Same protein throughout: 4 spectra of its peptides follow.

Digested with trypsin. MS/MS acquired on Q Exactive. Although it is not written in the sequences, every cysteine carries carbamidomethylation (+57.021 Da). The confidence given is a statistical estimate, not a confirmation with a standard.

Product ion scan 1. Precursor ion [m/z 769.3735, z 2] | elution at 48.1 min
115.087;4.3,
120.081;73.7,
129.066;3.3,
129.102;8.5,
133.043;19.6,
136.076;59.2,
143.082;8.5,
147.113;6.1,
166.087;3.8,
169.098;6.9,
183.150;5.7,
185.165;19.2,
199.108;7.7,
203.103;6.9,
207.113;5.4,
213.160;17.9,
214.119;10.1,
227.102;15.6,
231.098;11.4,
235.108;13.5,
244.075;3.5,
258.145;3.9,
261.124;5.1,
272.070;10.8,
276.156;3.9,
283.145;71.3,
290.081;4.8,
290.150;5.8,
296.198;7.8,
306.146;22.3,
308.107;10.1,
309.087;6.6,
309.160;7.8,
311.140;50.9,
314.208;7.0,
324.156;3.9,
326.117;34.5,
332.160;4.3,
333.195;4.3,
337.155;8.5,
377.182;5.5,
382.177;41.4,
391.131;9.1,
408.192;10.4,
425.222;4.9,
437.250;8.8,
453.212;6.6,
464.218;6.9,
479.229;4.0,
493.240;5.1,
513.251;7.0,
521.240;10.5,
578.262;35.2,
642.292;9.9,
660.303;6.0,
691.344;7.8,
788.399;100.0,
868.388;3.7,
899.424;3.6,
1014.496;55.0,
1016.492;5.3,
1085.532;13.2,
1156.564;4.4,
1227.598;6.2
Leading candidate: FYAAAPEPLGGGMEK 0.99
Labelled peaks: 115.087: AA-CO internal | 120.081: Imm-F | 129.102: y1-H2O | 136.076: Imm-Y | 143.082: AA internal | 147.113: y1 | 169.098: AP internal | 199.108: PE-CO internal | 207.113: YA-CO internal | 214.119: AAA internal | 227.102: PE internal | 235.108: YA internal | 258.145: y2-H2O | 276.156: y2 | 283.145: a2 | 306.146: YAA internal | 311.140: b2 | 324.156: PEP internal | 377.182: YAAA internal | 382.177: b3 | 425.222: a4 | 453.212: b4 | 464.218: y4 | 513.251: PLGGGM internal | 521.240: y5 | 578.262: y6 | 691.344: y7 | 788.399: y8 | 899.424: y9-H2O | 1014.496: y10 | 1085.532: y11 | 1156.564: y12 | 1227.598: y13

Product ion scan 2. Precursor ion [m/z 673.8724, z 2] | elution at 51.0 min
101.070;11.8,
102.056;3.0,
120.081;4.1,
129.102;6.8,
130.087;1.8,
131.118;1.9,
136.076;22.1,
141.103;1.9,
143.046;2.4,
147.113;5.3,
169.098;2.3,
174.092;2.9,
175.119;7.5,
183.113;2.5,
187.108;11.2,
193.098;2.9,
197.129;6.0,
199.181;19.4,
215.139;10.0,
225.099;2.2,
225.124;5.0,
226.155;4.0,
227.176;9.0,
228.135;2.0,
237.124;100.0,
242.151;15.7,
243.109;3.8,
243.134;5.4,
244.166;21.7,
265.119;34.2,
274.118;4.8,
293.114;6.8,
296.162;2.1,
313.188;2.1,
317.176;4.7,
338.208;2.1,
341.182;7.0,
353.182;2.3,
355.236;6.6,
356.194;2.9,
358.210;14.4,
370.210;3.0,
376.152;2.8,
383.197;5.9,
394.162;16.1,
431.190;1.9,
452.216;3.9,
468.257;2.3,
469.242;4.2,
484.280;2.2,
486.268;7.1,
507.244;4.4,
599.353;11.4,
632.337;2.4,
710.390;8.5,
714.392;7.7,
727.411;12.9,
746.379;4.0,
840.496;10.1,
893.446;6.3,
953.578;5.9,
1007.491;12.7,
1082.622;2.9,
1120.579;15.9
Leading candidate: TYELLQLQNPK 0.99
Labelled peaks: 101.070: Imm-Q | 102.056: Imm-E | 129.102: y1-H2O | 130.087: y1-NH3 | 136.076: Imm-Y | 147.113: y1 | 215.139: EL-CO internal | 225.124: EL-H2O internal | 226.155: y2-H2O | 237.124: a2 | 242.151: LQ internal | 243.109: QN internal | 243.134: EL internal | 244.166: y2 | 265.119: b2 | 293.114: YE internal | 341.182: y3-NH3 | 355.236: LLQ internal | 356.194: LQN internal | 358.210: y3 | 370.210: QLQ internal | 376.152: b3-H2O | 394.162: b3 | 468.257: y4-H2O | 469.242: y4-NH3 | 484.280: ELLQ internal | 486.268: y4 | 507.244: b4 | 599.353: y5 | 710.390: y6-NH3 | 727.411: y6 | 840.496: y7 | 953.578: y8 | 1082.622: y9
Probably mixed in: IILNFNQETVR, 2+, precursor 673.88. Ions: 175.119: y1 | 227.176: b2 | 632.337: y5 | 746.379: y6 | 893.446: y7 | 1007.491: y8 | 1120.579: y9

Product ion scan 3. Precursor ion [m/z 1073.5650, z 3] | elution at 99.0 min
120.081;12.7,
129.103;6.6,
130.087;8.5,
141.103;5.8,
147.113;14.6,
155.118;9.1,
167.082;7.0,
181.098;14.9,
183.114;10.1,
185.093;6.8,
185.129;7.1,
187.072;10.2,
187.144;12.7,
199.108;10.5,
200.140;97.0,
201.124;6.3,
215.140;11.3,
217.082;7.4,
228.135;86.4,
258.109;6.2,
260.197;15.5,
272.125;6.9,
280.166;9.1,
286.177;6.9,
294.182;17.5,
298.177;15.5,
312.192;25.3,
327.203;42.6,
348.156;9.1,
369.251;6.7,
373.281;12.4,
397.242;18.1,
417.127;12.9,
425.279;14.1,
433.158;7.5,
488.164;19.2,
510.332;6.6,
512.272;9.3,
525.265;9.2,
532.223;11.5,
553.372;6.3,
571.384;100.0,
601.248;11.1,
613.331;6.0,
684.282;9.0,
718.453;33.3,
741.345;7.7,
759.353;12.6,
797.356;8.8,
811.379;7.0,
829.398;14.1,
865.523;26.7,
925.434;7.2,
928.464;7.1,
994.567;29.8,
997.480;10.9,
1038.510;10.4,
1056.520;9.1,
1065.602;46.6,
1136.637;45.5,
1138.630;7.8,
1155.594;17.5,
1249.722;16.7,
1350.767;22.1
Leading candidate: NIVSETDPSLVIAGEDDITLAAEFFPTLLK 0.99
Labelled peaks: 120.081: Imm-F | 129.103: y1-H2O | 130.087: y1-NH3 | 147.113: y1 | 167.082: PS-H2O internal | 181.098: PT-H2O internal | 183.114: SL-H2O internal | 185.093: PS internal | 185.129: IA internal | 187.072: GE internal | 187.144: y3^2+ | 199.108: PT internal | 200.140: a2 | 201.124: SL internal | 215.140: IT internal | 217.082: SE internal | 228.135: b2 | 258.109: AGE internal | 260.197: y2 | 272.125: AAE internal | 280.166: PSL-H2O internal | 286.177: TLA internal | 294.182: PTL-H2O internal | 298.177: PSL internal | 312.192: PTL internal | 327.203: b3 | 348.156: AEF internal | 373.281: y3 | 397.242: PSLV internal | 417.127: GEDD internal | 425.279: PTLL internal | 433.158: SETD internal | 510.332: PSLVI internal | 525.265: b5-H2O | 553.372: y5-H2O | 571.384: y5 | 718.453: y6 | 741.345: b7-H2O | 759.353: b7 | 865.523: y7 | 925.434: b9-H2O | 994.567: y8 | 1038.510: b10-H2O | 1056.520: b10 | 1065.602: y9 | 1136.637: y10 | 1138.630: y21^2+ | 1155.594: b11 | 1249.722: y11 | 1350.767: y12

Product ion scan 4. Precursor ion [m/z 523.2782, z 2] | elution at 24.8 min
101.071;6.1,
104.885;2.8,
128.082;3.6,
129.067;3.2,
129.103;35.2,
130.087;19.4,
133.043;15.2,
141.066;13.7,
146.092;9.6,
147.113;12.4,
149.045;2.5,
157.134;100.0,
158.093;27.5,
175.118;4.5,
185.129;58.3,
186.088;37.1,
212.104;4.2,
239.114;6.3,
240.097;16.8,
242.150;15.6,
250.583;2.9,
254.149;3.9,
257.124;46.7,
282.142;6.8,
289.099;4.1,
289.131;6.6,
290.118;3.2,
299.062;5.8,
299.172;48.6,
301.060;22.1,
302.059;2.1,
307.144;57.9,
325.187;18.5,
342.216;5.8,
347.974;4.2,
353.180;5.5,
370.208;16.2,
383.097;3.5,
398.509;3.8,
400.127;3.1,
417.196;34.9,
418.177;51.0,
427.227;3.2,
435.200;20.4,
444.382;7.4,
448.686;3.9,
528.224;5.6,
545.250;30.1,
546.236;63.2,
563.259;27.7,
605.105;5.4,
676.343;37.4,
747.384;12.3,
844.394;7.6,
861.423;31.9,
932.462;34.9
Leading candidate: IANALQQCK 0.99
Labelled peaks: 101.071: Imm-Q | 129.103: y1-H2O | 130.087: y1-NH3 | 133.043: Imm-C(cam) | 147.113: y1 | 157.134: a2 | 158.093: AN-CO internal | 185.129: b2 | 186.088: AN internal | 242.150: LQ internal | 257.124: QQ internal | 282.142: b3-NH3 | 289.099: QC internal | 289.131: y2-H2O | 290.118: y2-NH3 | 299.172: b3 | 307.144: y2 | 342.216: a4 | 353.180: b4-NH3 | 370.208: b4 | 418.177: y3-NH3 | 427.227: NALQ internal | 435.200: y3 | 545.250: y4-H2O | 546.236: y4-NH3 | 563.259: y4 | 676.343: y5 | 747.384: y6 | 844.394: y7-NH3 | 861.423: y7 | 932.462: y8

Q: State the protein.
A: Lipoprotein (FUT82_07175, A0A0B7GTN9, Treponema phagedenis).

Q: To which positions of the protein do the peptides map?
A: NIVSETDPSLVIAGEDDITLAAEFFPTLLK (40-69), TYELLQLQNPK (70-80), IANALQQCK (156-164), FYAAAPEPLGGGMEK (224-238).

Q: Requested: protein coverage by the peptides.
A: 65 of the 317 residues, or 21%.